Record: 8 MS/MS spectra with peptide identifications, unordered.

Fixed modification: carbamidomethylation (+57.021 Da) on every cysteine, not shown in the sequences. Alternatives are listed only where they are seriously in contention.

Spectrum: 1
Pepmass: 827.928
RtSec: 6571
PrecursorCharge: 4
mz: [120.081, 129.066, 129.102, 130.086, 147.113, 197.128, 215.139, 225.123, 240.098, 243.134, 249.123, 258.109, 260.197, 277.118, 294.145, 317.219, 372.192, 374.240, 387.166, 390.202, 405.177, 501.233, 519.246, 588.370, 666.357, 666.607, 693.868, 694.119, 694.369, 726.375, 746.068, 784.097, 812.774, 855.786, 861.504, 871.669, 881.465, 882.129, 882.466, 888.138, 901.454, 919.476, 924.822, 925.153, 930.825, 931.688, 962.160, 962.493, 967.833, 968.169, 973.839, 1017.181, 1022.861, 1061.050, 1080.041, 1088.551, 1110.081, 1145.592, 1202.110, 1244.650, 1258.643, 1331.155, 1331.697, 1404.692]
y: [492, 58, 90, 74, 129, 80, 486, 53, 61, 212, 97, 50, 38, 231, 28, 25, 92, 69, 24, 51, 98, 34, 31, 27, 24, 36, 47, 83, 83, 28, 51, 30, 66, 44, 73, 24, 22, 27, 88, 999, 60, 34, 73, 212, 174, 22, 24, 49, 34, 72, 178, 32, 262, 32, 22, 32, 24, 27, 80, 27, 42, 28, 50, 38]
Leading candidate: EIFEQPESIVNTMRGRLNFADSSVTLGGIK - highly likely, 90%
Fragment annotation:
imm F 120.081
y1-H2O 129.102
y1-NH3 130.086
y1 147.113
a2 215.139
b2-H2O 225.123
internal-EQ-H2O 240.098
b2 243.134
internal-FE-CO 249.123
internal-EQ 258.109
y2 260.197
internal-FE 277.118
y3 317.219
b3-H2O 372.192
y4 374.240
internal-FEQ-H2O 387.166
b3 390.202
internal-FEQ 405.177
b4-H2O 501.233
b4 519.246
y6 588.370
y21³⁺ 746.068
y23³⁺ 812.774
y24³⁺ 855.786
y9 861.504
y25³⁺ 888.138
y26³⁺ 930.825
y27³⁺ 973.839
b28³⁺ 1017.181
y28³⁺ 1022.861
y21-NH3²⁺ 1110.081
y25²⁺ 1331.697

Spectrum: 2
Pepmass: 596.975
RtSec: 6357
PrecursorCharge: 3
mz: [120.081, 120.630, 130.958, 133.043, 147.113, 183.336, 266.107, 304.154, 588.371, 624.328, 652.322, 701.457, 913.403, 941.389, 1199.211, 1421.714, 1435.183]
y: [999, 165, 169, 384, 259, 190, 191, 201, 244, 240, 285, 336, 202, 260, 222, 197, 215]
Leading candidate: FRSNFCEFIQTLVK - highly likely, 90%
Fragment annotation:
imm F 120.081
imm C(cam) 133.043
y1 147.113
y5 588.371
a5 624.328
b5 652.322
y6 701.457
a7 913.403
b7 941.389

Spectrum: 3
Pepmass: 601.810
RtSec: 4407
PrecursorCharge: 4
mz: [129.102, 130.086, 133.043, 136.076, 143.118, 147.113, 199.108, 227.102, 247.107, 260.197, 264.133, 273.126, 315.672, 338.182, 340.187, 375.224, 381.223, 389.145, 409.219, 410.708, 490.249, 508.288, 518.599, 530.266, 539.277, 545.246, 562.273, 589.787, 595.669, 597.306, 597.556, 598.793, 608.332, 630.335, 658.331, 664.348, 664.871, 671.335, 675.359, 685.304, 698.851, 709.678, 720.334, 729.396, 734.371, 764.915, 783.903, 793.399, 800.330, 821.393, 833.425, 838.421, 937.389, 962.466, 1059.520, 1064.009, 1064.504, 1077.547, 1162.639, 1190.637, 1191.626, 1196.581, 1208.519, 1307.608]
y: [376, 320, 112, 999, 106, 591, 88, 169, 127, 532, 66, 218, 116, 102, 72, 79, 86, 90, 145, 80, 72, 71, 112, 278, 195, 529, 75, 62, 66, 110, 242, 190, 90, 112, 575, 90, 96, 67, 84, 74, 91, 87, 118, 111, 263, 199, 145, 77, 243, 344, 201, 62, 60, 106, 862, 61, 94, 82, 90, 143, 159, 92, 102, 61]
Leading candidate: QYNRIYVASIHPELTEDDIK - almost certain, 99%
Fragment annotation:
y1-H2O 129.102
y1-NH3 130.086
imm Y 136.076
y1 147.113
internal-PE-CO 199.108
internal-PE 227.102
y2 260.197
a2 264.133
b4-NH3²⁺ 273.126
b5²⁺ 338.182
internal-PEL 340.187
y3 375.224
b3-NH3 389.145
internal-ASIH 409.219
b6-H2O²⁺ 410.708
y4 490.249
y9²⁺ 530.266
b9-H2O²⁺ 539.277
b4-NH3 545.246
b4 562.273
y10-H2O²⁺ 589.787
prec-H2O⁴⁺ 597.306
prec-NH3⁴⁺ 597.556
y10²⁺ 598.793
b5-NH3 658.331
b11-H2O²⁺ 664.348
b5 675.359
internal-PELTED 685.304
y12²⁺ 698.851
y13²⁺ 734.371
y14²⁺ 783.903
b6-NH3 821.393
y7 833.425
b6 838.421
y8 962.466
y9 1059.520
b18-H2O²⁺ 1064.009
b18-NH3²⁺ 1064.504
b9-H2O 1077.547
b10-H2O 1190.637
y10 1196.581

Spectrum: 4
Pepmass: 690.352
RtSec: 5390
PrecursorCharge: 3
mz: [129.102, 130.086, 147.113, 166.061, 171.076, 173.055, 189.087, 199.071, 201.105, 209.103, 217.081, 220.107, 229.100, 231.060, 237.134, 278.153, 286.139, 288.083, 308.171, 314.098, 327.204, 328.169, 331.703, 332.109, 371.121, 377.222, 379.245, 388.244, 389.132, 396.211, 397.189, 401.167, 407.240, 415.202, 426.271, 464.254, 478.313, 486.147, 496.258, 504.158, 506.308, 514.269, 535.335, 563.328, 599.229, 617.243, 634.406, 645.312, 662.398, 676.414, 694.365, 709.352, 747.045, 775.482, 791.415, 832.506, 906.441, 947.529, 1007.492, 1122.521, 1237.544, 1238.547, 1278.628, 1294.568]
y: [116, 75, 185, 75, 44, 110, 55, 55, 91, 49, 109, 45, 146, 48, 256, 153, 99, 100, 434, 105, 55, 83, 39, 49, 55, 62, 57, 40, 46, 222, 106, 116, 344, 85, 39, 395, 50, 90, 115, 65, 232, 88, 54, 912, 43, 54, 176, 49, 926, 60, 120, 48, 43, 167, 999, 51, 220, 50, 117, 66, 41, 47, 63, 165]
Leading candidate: VHAVVGVLGDDTDPMVSVMK - almost certain, 99%
Fragment annotation:
y1-H2O 129.102
y1-NH3 130.086
y1 147.113
internal-GD 173.055
internal-DT-CO 189.087
internal-DT-H2O 199.071
internal-PM-CO 201.105
internal-HA 209.103
internal-DT 217.081
internal-PM 229.100
internal-DD 231.060
b2 237.134
y2 278.153
internal-LGD 286.139
internal-GDD 288.083
b3 308.171
internal-DDT-H2O 314.098
internal-AVVG 327.204
internal-PMV 328.169
b7²⁺ 331.703
internal-DDT 332.109
y3 377.222
a4 379.245
b8²⁺ 388.244
internal-GDDT 389.132
y7²⁺ 396.211
internal-LGDD 401.167
b4 407.240
internal-PMVS 415.202
y4 464.254
a5 478.313
b5 506.308
internal-PMVSV 514.269
a6 535.335
b6 563.328
a7 634.406
internal-PMVSVM 645.312
b7 662.398
y6 694.365
b8 775.482
y7 791.415
b9 832.506
y8 906.441
b10 947.529
y9 1007.492
y10 1122.521
y11 1237.544
y11 isotope 1238.547
b13 1278.628
y12 1294.568

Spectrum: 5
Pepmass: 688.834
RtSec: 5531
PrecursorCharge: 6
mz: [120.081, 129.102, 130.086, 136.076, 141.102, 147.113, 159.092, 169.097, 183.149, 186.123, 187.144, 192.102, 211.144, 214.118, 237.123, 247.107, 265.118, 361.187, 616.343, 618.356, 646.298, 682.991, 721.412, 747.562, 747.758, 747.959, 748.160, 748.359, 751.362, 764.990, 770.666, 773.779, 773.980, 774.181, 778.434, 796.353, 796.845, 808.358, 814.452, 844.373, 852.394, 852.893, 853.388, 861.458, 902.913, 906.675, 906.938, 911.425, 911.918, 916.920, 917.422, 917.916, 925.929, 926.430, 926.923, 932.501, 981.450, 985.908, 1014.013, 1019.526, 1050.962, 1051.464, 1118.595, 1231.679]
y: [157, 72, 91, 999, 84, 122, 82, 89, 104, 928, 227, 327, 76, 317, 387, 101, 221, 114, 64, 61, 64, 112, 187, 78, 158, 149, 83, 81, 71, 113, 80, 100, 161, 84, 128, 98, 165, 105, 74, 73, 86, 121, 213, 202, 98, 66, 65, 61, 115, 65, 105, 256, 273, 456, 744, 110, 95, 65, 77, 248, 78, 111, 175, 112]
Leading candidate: YTIQDDGHSDWVSCVRFSPNHANPIIVSAGWDRTVK - highly likely, 90%
Fragment annotation:
imm F 120.081
y1-H2O 129.102
y1-NH3 130.086
imm Y 136.076
y1 147.113
imm W 159.092
a2 237.123
b2-H2O 247.107
b2 265.118
y11²⁺ 616.343
y5 618.356
y13²⁺ 721.412
y14²⁺ 778.434
y7 861.458
y8 932.501
y9 1019.526
y10 1118.595
y11 1231.679

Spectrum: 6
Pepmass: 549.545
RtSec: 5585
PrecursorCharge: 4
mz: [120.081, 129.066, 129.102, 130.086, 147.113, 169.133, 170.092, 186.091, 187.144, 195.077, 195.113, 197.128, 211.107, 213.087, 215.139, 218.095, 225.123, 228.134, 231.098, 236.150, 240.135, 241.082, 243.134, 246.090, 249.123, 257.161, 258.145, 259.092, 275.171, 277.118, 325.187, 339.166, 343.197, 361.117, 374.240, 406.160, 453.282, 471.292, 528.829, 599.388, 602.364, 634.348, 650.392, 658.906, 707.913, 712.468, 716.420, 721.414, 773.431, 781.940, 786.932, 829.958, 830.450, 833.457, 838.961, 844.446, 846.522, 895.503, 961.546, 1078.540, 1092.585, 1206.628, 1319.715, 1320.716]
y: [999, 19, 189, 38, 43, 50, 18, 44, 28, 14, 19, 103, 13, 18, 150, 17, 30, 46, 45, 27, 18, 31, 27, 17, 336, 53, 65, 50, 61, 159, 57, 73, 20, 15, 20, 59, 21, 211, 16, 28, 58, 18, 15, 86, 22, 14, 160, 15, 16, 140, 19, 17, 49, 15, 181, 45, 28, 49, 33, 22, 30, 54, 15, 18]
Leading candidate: FEELNMDLFRSTLKPVQK - almost certain, 99%
Fragment annotation:
imm F 120.081
y1-H2O 129.102
y1-NH3 130.086
y1 147.113
internal-PV-CO 169.133
internal-TL-CO 187.144
internal-PV 197.128
internal-TL 215.139
internal-NM-CO 218.095
internal-EL-H2O 225.123
internal-LN 228.134
internal-EE-CO 231.098
y4²⁺ 236.150
internal-EE-H2O 241.082
internal-EL 243.134
internal-NM 246.090
a2 249.123
y2-H2O 257.161
y2-NH3 258.145
internal-EE 259.092
y2 275.171
b2 277.118
internal-PVQ 325.187
internal-NMD 361.117
y3 374.240
b3 406.160
y4-H2O 453.282
y4 471.292
y9²⁺ 528.829
y5 599.388
y10²⁺ 602.364
y11-NH3²⁺ 650.392
y11²⁺ 658.906
y12-NH3²⁺ 707.913
y6 712.468
y12²⁺ 716.420
y13-NH3²⁺ 773.431
y13²⁺ 781.940
y14-H2O²⁺ 829.958
y14-NH3²⁺ 830.450
y14²⁺ 838.961
y15²⁺ 895.503

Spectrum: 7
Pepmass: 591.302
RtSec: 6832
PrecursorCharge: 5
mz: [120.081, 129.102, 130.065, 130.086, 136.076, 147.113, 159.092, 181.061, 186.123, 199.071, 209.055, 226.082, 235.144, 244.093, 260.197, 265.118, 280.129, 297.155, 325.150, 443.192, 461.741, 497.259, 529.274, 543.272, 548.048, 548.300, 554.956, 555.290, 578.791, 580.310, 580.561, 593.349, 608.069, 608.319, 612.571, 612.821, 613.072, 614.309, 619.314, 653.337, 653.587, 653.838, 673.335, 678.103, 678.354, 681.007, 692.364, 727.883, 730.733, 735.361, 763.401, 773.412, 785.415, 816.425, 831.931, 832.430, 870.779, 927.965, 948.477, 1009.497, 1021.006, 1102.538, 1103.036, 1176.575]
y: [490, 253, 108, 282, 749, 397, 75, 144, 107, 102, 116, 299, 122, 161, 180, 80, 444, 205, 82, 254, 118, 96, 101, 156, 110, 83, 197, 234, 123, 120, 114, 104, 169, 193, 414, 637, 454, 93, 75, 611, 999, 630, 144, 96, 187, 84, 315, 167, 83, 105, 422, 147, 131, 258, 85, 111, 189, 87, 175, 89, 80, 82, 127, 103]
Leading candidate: ENVYEELRASVHAAPQFRFDWFLK - highly likely, 90%
Fragment annotation:
imm F 120.081
y1-H2O 129.102
y1-NH3 130.086
imm Y 136.076
y1 147.113
imm W 159.092
b2-H2O 226.082
b2 244.093
y2 260.197
internal-APQ 297.155
b3-H2O 325.150
y13³⁺ 554.956
y13³⁺ isotope 555.290
y4 593.349
y10²⁺ 692.364
y11²⁺ 727.883
y12²⁺ 763.401
y19³⁺ 773.412
y20³⁺ 816.425
y13²⁺ 831.931
y13²⁺ isotope 832.430
y21³⁺ 870.779

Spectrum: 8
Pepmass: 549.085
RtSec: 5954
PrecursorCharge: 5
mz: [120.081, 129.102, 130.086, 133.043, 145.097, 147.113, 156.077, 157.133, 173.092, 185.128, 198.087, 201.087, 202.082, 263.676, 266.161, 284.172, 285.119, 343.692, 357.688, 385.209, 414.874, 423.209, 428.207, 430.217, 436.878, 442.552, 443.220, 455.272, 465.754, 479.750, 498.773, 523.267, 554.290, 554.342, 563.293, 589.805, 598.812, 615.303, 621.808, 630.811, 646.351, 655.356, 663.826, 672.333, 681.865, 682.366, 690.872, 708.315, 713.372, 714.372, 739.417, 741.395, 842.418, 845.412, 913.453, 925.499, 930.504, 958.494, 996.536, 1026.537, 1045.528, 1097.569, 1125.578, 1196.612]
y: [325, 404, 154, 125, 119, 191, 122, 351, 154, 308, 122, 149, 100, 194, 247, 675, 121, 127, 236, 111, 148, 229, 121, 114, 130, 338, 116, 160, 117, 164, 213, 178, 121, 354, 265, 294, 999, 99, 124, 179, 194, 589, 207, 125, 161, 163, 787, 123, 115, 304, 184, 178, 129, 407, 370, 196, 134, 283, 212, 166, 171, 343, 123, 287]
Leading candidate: VQRAVCMLSNTTAIAEAWARLDHK - almost certain, 99%
Fragment annotation:
y1-H2O 129.102
y1-NH3 130.086
imm C(cam) 133.043
internal-TA-CO 145.097
y1 147.113
internal-AI-CO 157.133
internal-TA 173.092
internal-AI 185.128
internal-AE 201.087
internal-SN 202.082
y2-H2O 266.161
y2 284.172
b6²⁺ 357.688
internal-AIAE 385.209
b7²⁺ 423.209
b4 455.272
b8²⁺ 479.750
y8²⁺ 498.773
b9²⁺ 523.267
y9-H2O²⁺ 554.290
b5 554.342
y9²⁺ 563.293
y10-H2O²⁺ 589.805
y10²⁺ 598.812
b11-H2O²⁺ 621.808
b11²⁺ 630.811
y11-H2O²⁺ 646.351
y11²⁺ 655.356
b12-H2O²⁺ 672.333
y12-H2O²⁺ 681.865
y12-H2O²⁺ isotope 682.366
y12²⁺ 690.872
b6 714.372
y6 739.417
y13²⁺ 741.395
b7 845.412
y7 925.499
a8 930.504
b8 958.494
y8 996.536
b9 1045.528
y9 1125.578
y10 1196.612

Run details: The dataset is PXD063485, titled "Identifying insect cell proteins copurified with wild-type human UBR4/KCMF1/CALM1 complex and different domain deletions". Taxonomy: Trichoplusia ni. Recorded for this sample: strain: High Five cells; material: purified recombinant human UBR4/KCMF1/CALM1 complex with copurified insect proteins; extract: HisTrap affinity and size-exclusion purification. The protease used was trypsin. Instrument = Orbitrap Exploris 480; fragmentation = HCD.